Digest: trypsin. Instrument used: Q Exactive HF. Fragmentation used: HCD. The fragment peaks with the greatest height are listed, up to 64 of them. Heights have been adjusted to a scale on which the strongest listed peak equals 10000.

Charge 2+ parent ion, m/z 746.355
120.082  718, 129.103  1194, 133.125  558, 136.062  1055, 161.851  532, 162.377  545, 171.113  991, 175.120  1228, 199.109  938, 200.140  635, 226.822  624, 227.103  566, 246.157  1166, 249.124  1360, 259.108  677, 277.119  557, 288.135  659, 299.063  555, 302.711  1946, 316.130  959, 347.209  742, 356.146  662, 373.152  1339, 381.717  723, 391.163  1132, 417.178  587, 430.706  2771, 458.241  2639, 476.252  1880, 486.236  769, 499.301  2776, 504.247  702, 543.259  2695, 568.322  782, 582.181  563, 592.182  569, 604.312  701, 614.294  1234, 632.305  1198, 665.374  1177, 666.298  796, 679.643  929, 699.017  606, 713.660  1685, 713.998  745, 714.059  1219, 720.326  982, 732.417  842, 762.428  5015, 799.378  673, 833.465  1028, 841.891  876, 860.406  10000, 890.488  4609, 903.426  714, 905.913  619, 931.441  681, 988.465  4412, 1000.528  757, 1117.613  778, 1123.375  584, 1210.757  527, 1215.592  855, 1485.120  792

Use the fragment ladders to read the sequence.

Taking the precursor at m/z 746.355 with its charge of 2+, we get a neutral mass of 1490.695 Da.

The y ladder begins at 19.018 (water plus a proton) and is read from the C-terminus:
y1 175.120: +156.102 = R
y2 246.157: +71.037 = A
y ion 499.301: +253.144 = a gap (could be P + R, in either order)
y ion 666.298: +166.997 = S(+79.97)
y ion 860.406: +194.108 = a gap consistent with P + P
y ion 931.441: +71.035 = A
y ion 988.465: +57.024 = G
y ion 1215.592: +227.127 = a gap (could be A + R, or L/I + N, or Q + V, in either order)
Beyond the last y ion, up to the whole peptide (MH+): 276.11 = a gap (could be E + F, in either order)

The b ions, taken from the N-terminus, build up from a proton (1.007):
b2 277.119: +276.112 = a gap (could be E + F, in either order)
b ion 391.163: +114.044 = a gap consistent with N, or G + G
b ion 504.247: +113.084 = L/I
b ion 632.305: +128.058 = a gap (could be Q, or A + G, in either order)

Partial sequence: [gap 276.112][gap 114.044]LGA[gap 194.108]S(ph)[gap 253.144]AR. Mass does not tell L from I, so L stands for either.

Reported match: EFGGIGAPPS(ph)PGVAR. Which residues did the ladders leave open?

The gap of 276.112 is EF, calculated 276.111.
The gap of 114.044 is GG, calculated 114.043.
The gap of 194.108 is PP, calculated 194.106.
The gap of 253.144 is PGV, calculated 253.143.
Its calculated mass is 1490.692 Da, and the precursor gives 1490.695.

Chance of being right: 0.99
Fragment assignments: 175.12: y1 | 246.16: y2 | 499.30: y5 | 666.30: y6 | 860.41: y8 | 430.71: y8^2+ | 931.44: y9 | 988.47: y10 | 1215.59: y13 | 277.12: b2 | 391.16: b4 | 504.25: b5 | 632.31: b7 | 568.32: y6-H3PO4 | 665.37: y7-H3PO4 | 762.43: y8-H3PO4 | 381.72: y8-H3PO4^2+ | 833.47: y9-H3PO4 | 890.49: y10-H3PO4 | 1117.61: y13-H3PO4 | 259.11: b2-H2O | 316.13: b3-H2O | 373.15: b4-H2O | 486.24: b5-H2O | 543.26: b6-H2O | 614.29: b7-H2O | 249.12: a2 | 476.25: a5 | 604.31: a7 | 171.11: internal GI | 120.08: Imm-F